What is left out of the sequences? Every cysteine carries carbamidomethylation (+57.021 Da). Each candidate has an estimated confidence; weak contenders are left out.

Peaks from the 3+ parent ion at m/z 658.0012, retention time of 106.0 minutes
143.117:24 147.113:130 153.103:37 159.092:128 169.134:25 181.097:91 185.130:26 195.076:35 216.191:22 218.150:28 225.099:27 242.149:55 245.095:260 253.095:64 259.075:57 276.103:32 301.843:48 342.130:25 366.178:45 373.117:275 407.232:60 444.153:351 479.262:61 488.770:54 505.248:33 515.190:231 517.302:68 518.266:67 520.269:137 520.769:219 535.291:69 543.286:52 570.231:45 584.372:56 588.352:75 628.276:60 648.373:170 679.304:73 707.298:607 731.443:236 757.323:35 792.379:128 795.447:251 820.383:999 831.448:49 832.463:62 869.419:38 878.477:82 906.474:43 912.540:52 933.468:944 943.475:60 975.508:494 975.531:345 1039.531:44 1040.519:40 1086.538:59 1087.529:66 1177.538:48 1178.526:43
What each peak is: b7 820.383; b8 933.468; b6 707.298; y8-64 975.531; int(PM[Oxidation]) 245.095; y6 795.447; y6-64 731.443; y5 648.373; y8^2 520.269; y1 147.113; y7-64 878.477; a6 679.304; y4 535.291; y4-17 518.266; int(DH) 253.095; int(IDHL) 479.262; y3 407.232; y5-64 584.372; int(LQ) 242.149; int(IDH) 366.178; y8 1039.531; int(LPM[Oxidation]F) 505.248; int(QM[Oxidation]) 276.103; int(DH-28) 225.099; b3 342.130
Match: [Gln->pyro-Glu]-QETIDHLLPM[Oxidation]FLQM[Oxidation]LK (99%)
Formula: C89H142N20O26S2; Precursor error: -1.4 ppm; Intensity explained: 61%; Bond coverage: 9 of 15; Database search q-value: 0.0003; Organism: Sordaria macrospora; Order not shown by the fragments: Q1-T3, I4-H6, P9-M10, M14-L15

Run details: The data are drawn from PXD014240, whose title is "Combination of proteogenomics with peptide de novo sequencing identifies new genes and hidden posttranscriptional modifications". This sample is of Sordaria macrospora origin. Conditions of this sample: strain: R19027 (wild type); genotype: wild type; genome: PRJNA391581; material: mycelium; time: 7 days; medium: BMM liquid medium; method: trypsin digestion, pH 8. The protease used was trypsin.